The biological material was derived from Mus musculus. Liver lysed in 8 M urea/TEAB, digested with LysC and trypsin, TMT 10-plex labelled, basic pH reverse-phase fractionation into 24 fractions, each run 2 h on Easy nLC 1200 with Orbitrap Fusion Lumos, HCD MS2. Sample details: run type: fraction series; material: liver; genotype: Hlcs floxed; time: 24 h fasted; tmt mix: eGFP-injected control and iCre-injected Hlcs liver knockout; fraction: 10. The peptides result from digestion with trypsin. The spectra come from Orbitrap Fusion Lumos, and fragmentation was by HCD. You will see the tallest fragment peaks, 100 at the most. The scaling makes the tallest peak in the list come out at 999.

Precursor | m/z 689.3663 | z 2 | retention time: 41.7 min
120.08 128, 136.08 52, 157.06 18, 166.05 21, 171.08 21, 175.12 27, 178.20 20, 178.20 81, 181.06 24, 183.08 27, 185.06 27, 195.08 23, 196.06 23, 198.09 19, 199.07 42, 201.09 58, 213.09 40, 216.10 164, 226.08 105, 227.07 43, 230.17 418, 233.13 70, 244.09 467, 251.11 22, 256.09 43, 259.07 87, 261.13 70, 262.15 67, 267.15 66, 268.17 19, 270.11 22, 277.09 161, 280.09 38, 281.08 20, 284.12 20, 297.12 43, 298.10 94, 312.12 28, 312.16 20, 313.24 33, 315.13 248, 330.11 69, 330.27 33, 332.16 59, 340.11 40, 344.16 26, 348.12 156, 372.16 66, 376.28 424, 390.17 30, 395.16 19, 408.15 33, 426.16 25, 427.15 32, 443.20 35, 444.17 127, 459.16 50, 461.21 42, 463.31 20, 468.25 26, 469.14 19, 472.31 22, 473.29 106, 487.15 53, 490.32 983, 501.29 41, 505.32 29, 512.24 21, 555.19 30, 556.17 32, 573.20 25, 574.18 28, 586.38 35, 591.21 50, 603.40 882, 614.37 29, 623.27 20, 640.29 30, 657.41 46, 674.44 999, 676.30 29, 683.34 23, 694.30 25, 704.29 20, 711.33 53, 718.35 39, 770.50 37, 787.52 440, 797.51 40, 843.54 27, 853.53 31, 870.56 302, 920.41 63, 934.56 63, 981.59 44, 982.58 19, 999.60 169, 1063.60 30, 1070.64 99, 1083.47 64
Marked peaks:
- y1 +K[+229.1629], 376.28
- y2 +N, 490.32
- y3 +I, 603.40
- y4 +A, 674.44
- y5 +L, 787.52
- y6 +M[+15.9949], 934.56
- y7 +E, 1063.60
- b2 +NE, 244.09
- b3 +A, 315.13
- b4 +E, 444.17
- b5 +M[+15.9949], 591.21
- b6 +L, 704.29
- y2-H2O, 472.31
- y2-NH3, 473.29
- y3-NH3, 586.38
- y4-NH3, 657.41
- y5-NH3, 770.50
- y6-CH4SO, 870.56
- y7-CH4SO, 999.60
- y8-CH4SO, 1070.64
- b2-H2O, 226.08
- b2-NH3, 227.07
- b3-H2O, 297.12
- b3-NH3, 298.10
- b4-H2O, 426.16
- b4-NH3, 427.15
- b5-H2O, 573.20
- b5-NH3, 574.18
- b6-CH4SO, 640.29
- b7-CH4SO, 711.33
- a2, 216.10
- a6, 676.30
- int EA-H2O, 183.08
- int EA, 201.09
- int M[+15.9949]L-CO, 233.13
- int EM[+15.9949]-H2O, 259.07
- int M[+15.9949]L, 261.13
- int EM[+15.9949], 277.09
- int AEM[+15.9949]-H2O, 330.11
- int M[+15.9949]LA, 332.16
- int AEM[+15.9949], 348.12
- int EM[+15.9949]L-H2O, 372.16
- int EM[+15.9949]L, 390.17
- int AEM[+15.9949]L, 461.21
- intact tag, 230.17
Ranking:
1. NEAEM[+15.9949]LAINK[+229.1629], 99%
PTMs: oxidation on M5 and a TMT 6/10/11-plex tag on K10 | Formula: C55[13C]4H101N14[15N]O20S | Monoisotopic mass: 1376.7173 Da | Precursor error: +0.6 ppm | Intensity explained: 80% | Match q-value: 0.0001 | Protein match: Pyrethroid hydrolase Ces2e (Ces2e, Q8BK48) | Residues: 296-305 | Taxon: Mus musculus